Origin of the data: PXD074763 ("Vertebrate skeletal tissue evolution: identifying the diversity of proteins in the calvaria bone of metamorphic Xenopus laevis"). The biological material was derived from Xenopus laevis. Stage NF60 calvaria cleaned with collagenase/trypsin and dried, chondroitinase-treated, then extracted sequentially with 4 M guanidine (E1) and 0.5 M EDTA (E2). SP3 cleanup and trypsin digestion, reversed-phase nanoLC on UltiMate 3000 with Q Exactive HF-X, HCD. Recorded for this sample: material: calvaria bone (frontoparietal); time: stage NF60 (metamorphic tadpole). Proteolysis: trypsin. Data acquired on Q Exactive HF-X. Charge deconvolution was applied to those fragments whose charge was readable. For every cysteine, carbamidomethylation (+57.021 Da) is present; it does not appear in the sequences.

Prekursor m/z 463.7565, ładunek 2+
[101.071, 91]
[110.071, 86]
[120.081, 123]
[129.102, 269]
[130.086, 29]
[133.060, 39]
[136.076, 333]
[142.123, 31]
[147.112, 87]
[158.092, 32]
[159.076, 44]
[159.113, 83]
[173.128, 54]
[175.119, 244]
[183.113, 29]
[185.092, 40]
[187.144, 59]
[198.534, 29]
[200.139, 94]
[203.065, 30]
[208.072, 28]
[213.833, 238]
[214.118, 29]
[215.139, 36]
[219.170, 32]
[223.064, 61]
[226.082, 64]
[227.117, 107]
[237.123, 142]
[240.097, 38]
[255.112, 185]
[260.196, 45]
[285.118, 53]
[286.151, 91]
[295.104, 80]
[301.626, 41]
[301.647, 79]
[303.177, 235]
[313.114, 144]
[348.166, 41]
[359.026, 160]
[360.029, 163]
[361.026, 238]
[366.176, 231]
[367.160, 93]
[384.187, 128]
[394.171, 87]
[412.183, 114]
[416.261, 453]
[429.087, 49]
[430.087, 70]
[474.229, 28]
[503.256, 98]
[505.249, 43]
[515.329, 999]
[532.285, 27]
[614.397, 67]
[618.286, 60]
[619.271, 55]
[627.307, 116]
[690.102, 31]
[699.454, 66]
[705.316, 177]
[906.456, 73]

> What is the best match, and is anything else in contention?
[-17.0265]-QNSVVLQR
P(correct): 99%
Runners-up: none found

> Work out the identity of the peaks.
101.07 Imm-Q | 158.09 y1-NH3 | 175.12 y1 | 208.07 b2-H2O | 226.08 b2 | 285.12 a3 | 286.15 y2-NH3 | 295.10 b3-H2O | 303.18 y2 | 313.11 b3 | 384.19 a4 | 394.17 b4-H2O | 412.18 b4 | 416.26 y3 | 515.33 y4 | 614.40 y5